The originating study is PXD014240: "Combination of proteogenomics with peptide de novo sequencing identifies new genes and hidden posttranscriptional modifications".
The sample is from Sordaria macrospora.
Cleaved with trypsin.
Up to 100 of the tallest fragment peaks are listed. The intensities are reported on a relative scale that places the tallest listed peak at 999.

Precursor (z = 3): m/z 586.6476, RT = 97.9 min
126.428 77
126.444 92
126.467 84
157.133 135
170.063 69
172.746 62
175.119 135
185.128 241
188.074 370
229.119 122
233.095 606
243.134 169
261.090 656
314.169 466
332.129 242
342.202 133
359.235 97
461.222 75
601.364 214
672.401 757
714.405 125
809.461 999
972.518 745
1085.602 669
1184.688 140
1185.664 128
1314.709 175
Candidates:
1. MEALEVLYHALELAR: confident, 99%
Mods: none
Molecular formula: C79H128N20O23S
Theoretical neutral mass: 1756.9182 Da
Precursor error: +1.6 ppm
Share of listed intensity explained: 84%
Cleavages seen: 10 of 14
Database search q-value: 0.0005
Protein match: Methyltransferase (SMACR_05314, A0A8S8ZY20)
Precursor neutral mass: 1756.921 Da
Peptide ends: one end was not made by the enzyme
Order taken from the database: M1-E2, L4-E5, L11-E12, L13-A14
Fragment ions: 157.133 = int. AL-CO; 175.119 = y1+; 185.128 = int. AL; 229.119 = int. EV; 233.095 = a2+; 243.134 = int. LE; 261.090 = b2+; 314.169 = int. EAL; 332.129 = b3+; 342.202 = int. LEV; 359.235 = y3+; 601.364 = y5+; 672.401 = y6+; 809.461 = y7+; 972.518 = y8+; 1085.602 = y9+; 1184.688 = y10+